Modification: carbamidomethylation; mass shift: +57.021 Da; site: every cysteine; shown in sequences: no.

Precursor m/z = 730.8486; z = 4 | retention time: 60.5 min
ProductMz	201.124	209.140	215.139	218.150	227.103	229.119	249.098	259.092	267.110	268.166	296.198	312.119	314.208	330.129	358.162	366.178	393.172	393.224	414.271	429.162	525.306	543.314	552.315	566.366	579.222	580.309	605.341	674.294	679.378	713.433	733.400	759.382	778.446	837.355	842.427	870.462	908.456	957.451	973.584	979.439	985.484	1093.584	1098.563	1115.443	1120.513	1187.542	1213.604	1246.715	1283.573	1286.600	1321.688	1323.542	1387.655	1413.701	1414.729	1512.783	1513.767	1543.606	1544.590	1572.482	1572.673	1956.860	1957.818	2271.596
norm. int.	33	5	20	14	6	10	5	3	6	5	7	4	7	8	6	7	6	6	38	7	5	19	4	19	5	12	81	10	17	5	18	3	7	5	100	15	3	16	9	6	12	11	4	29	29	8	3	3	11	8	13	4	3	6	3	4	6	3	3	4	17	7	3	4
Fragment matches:
mz,ion
218.150,y2
414.271,y4
543.314,y5
842.427,y8
957.451,y9
1120.513,y10
1283.573,y11
1956.860,y16
215.139,b2
314.208,b3
201.124,y2-NH3
525.306,y5-H2O
296.198,b3-H2O
227.103,internal EP
229.119,internal VE
249.098,internal EH-H2O
259.092,internal EE
267.110,internal EH
268.166,internal PVA
312.119,internal EEA-H2O
330.129,internal EEA
358.162,internal VEE
393.224,internal ALAH
429.162,internal PSDE
579.222,internal HYYD
674.294,internal PYFEH
837.355,internal PYFEHY
Top hit: ITVEEALAHPYFEHYYDPSDEPVAK
Confidence: fairly confident
Other possibilities: none found
Elemental formula: C135H190N30O43 | Calculated mass: 2919.3603 Da | Precursor mass error: +1.7 ppm | Bonds covered: 10 of 24 | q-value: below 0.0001 | Order not fixed by the main ion series: I1-T2, E4-H9, P10-H14, P18-D20, P22-V23, A24-K25
Further peaks fit a co-eluting peptide: SLLEHVVSLDIDHQPAYVR [z=3] - b5 580.309, y5 605.341, b6 679.378, y6 733.400, b7 778.446, y7 870.462, y8 985.484, b10 1093.584, y9 1098.563, y10 1213.604, y13 1512.783

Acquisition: The sample was sourced from Schistosoma mansoni. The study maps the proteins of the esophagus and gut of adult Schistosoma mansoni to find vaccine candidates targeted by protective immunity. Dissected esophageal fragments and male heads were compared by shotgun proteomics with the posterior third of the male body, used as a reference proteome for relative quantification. Sample conditions: material: esophageal fragment; time: adult, 45 days after mouse infection. Cleavage enzyme: trypsin.